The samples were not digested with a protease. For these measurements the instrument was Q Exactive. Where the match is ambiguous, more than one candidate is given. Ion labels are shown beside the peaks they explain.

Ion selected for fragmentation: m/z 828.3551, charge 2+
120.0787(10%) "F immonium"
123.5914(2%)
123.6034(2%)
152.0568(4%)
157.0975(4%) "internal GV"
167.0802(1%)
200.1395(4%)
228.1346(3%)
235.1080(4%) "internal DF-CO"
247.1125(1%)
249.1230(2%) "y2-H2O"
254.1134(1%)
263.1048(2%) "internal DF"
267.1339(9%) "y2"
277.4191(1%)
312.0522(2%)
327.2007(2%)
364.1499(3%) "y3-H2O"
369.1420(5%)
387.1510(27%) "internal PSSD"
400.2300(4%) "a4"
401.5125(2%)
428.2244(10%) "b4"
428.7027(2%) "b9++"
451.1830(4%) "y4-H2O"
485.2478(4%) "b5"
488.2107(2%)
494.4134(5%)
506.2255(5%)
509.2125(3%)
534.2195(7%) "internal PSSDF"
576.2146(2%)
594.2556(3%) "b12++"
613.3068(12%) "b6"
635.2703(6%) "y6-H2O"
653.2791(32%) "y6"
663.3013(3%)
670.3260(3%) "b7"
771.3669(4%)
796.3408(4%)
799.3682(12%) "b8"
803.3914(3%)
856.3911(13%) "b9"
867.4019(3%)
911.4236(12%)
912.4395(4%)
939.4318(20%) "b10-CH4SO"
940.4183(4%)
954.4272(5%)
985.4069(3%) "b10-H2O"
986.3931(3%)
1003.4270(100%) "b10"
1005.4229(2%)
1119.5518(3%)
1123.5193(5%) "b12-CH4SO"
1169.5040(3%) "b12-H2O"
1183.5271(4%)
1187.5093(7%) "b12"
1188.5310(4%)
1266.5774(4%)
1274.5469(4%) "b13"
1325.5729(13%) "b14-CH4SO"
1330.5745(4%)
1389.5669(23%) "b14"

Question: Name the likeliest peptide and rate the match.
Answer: DRGVGQGEGM[+15.9949]PSSDFT - 0.99

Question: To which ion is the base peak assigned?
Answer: m/z: 1003.4270 | Ion: b10 | Description: the first 10 residues (DRGVGQGEGM), charge 1+

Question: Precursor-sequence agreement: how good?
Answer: m/z (calc) = 828.3519; error = +3.8 ppm.

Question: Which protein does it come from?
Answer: Free fatty acid receptor 2 (FFAR2, O15552), residues 313 to 328.